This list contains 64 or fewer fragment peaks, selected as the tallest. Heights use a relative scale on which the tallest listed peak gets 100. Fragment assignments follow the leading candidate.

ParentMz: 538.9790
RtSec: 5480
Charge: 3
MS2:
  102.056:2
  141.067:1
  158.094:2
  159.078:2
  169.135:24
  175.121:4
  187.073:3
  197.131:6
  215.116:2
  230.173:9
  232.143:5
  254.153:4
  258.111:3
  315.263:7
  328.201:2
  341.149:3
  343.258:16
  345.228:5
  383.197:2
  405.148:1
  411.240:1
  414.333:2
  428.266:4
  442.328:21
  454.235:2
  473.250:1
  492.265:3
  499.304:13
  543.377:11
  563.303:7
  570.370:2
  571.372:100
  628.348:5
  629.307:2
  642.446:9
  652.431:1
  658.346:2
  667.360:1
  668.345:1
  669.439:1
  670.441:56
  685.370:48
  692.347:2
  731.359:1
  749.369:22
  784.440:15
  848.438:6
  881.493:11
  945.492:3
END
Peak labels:
imm(E): 102.056
y1-NH3: 158.094
internal-GE-CO: 159.078
internal-VP-CO: 169.135
y1: 175.121
internal-GE: 187.073
internal-VP: 197.131
y2-NH3: 215.116
cleaved tag: 230.173
y2: 232.143
internal-PVG: 254.153
internal-GEA: 258.111
a1: 315.263
y3-NH3: 328.201
b1: 343.258
y3: 345.228
internal-PVGE: 383.197
internal-GEAM[Oxidation]: 405.148
a2: 414.333
y4-CH4SO: 428.266
b2: 442.328
internal-PVGEA: 454.235
y9++: 473.250
y4: 492.265
y5-CH4SO: 499.304
a3: 543.377
y5: 563.303
b3: 571.372
y6-CH4SO: 628.348
a4: 642.446
b4-H2O: 652.431
b4: 670.441
y7-CH4SO: 685.370
y6: 692.347
y7-H2O: 731.359
y7: 749.369
y8-CH4SO: 784.440
y8: 848.438
y9-CH4SO: 881.493
y9: 945.492
Potential peptides:
1) [TMT6plex]-IVEVPVGEAM[Oxidation]IGR [0.99]
Mods: a TMT 6/10/11-plex tag on the N-terminus and oxidation on M10
Chemical formula: C68[13C]4H124N17[15N]O21S
Calculated mass: 1613.9014 Da
Precursor error: +8.5 ppm
Protein match: ATP synthase subunit alpha (atpA, B8FZ36)
Location: 94-106
Order not shown by the fragments: none

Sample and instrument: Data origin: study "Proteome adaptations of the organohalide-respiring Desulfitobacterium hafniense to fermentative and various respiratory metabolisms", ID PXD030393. Sample species: Desulfitobacterium hafniense DCB-2. The sample: strain: DCB-2; material: cells; extract: OFF-Gel peptide fraction; fraction: 01. Proteins were digested with trypsin. Instrument: Orbitrap Fusion Lumos (fragmentation by HCD).